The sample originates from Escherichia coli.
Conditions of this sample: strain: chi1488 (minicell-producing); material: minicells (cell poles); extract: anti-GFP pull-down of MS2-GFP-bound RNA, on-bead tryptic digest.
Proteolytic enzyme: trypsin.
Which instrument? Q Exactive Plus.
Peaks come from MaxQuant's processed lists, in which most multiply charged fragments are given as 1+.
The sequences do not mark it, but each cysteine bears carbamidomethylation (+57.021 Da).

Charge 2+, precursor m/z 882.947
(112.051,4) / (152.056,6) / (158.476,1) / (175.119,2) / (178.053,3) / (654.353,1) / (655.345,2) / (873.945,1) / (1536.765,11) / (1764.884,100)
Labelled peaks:
y1: 175.119
y13: 1536.765
p-H2O++: 873.945
p: 1764.884
ID: LDFQGTESLNTLRDR - 60%
Neutral mass: 1763.879 Da